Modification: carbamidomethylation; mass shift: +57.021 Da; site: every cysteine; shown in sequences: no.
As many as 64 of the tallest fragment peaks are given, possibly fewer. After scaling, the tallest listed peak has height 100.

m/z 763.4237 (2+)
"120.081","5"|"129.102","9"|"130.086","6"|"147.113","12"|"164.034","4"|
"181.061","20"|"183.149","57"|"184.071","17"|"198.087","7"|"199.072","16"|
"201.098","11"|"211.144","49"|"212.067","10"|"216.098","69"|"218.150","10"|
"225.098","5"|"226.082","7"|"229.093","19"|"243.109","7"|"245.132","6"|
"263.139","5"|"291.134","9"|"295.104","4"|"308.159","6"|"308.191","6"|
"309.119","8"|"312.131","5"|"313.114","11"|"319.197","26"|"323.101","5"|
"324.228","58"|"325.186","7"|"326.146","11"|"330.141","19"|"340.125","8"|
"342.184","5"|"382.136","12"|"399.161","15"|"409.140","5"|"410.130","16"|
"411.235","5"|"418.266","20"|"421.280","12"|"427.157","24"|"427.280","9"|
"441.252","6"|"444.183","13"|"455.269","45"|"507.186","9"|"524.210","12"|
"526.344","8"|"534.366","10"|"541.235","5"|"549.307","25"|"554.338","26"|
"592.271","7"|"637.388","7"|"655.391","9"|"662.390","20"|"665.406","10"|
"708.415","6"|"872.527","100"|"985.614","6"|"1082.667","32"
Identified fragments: 147.11 is y1 +K, 218.15 is y2 +A, 319.20 is y3 +T, 418.27 is y4 +V, 549.31 is y5 +M, 662.39 is y6 +I, 872.53 is y8 +PI, 985.61 is y9 +I, 1082.67 is y10 +P, 216.10 is b2 +SQ, 330.14 is b3 +N, 444.18 is b4 +N, 541.24 is b5 +P, 129.10 is y1-H2O, 130.09 is y1-NH3, 198.09 is b2-H2O, 199.07 is b2-NH3, 312.13 is b3-H2O, 313.11 is b3-NH3, 427.16 is b4-NH3, 524.21 is b5-NH3, 183.15 is internal PI-CO, 201.10 is internal NN-CO, 211.14 is internal PI, 229.09 is internal NN, 243.11 is internal QN, 245.13 is internal IM, 324.23 is internal IPI, 325.19 is internal NPI, 326.15 is internal NNP, 421.28 is internal PIPI, 455.27 is internal PIIM, 534.37 is internal PIPII, 554.34 is internal PIIMV, 665.41 is internal PIPIIM
First choice: SQNNPIPIIMVTAK
P(correct): 99%
Chemical formula: C67H116N18O20S; Theoretical neutral mass: 1524.8334 Da; Precursor error: -0.4 ppm; Intensity explained: 77%; Bond coverage: 11 of 13; Protein's organism: Proteus mirabilis

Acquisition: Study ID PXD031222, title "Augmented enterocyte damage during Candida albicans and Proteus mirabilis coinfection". The study's record names Candida albicans and Proteus mirabilis HI4320. Sample conditions: strain: HI4320; medium: KBM cell culture medium; treatment: none (unconditioned medium); time: 5 h. Enzyme: trypsin. Measurements were performed with Q Exactive HF as the instrument.